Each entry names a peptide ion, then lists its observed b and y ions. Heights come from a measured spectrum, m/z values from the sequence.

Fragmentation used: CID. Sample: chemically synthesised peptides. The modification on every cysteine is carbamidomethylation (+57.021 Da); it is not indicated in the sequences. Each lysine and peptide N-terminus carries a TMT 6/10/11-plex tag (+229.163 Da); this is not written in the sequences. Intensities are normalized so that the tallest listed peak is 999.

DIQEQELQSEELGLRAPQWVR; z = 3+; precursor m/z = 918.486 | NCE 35
274.19,11 = y2;345.20,303 = b1;456.76,22 = y7 2+;
458.28,202 = b2;460.27,34 = y3;513.30,11 = y8 2+;
541.81,34 = y9 2+;586.34,359 = b3;588.33,22 = y4;
598.36,292 = y10 2+;662.88,225 = y11 2+;685.38,314 = y5;
715.38,326 = b4;727.40,101 = y12 2+;756.42,393 = y6;
770.92,90 = y13 2+;834.94,34 = y14 2+;843.44,258 = b5;
891.49,292 = y15 2+;956.01,112 = y16 2+;972.48,595 = b6;
999.52,438 = b15 2+;1020.04,427 = y17 2+;1025.60,11 = y8;
1035.04,247 = b16 2+;1082.62,34 = y9;1083.57,34 = b17 2+;
1084.56,281 = y18 2+;1085.57,393 = b7;1147.59,404 = b18 2+;
1148.59,505 = y19 2+;1195.71,67 = y10;1205.13,999 = y20 2+;
1213.63,213 = b8;1240.63,359 = b19 2+;1290.17,382 = b20 2+;
1300.66,449 = b9;1324.75,22 = y11;1429.70,101 = b10;
1453.79,11 = y12;1540.82,22 = y13;1558.74,112 = b11;
1671.83,34 = b12;1728.85,11 = b13;1841.93,22 = b14

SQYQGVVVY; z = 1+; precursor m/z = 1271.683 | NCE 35
445.26,50 = b2;608.32,100 = b3;736.38,230 = b4;
793.40,350 = b5;892.47,829 = b6;991.54,989 = b7;
1090.61,999 = b8

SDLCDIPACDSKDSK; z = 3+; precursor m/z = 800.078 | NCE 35
317.20,20 = b1;376.28,90 = y1;432.23,330 = b2;
463.31,529 = y2;468.30,30 = y4 2+;511.82,999 = y5 2+;
545.31,60 = b3;569.33,50 = y6 2+;578.33,70 = y3;
649.34,140 = y7 2+;684.86,60 = y8 2+;705.34,80 = b4;
733.39,589 = y9 2+;789.93,719 = y10 2+;820.37,849 = b5;
847.45,110 = y11 2+;910.95,70 = b12 2+;927.46,100 = y12 2+;
933.45,350 = b6;935.59,30 = y4;968.46,679 = b13 2+;
984.00,440 = y13 2+;1011.98,100 = b14 2+;1022.62,50 = y5;
1030.51,30 = b7;1041.52,50 = y14 2+;1101.54,30 = b8;
1137.65,40 = y6;1297.68,20 = y7;1368.72,30 = y8;
1376.60,260 = b10;1465.77,80 = y9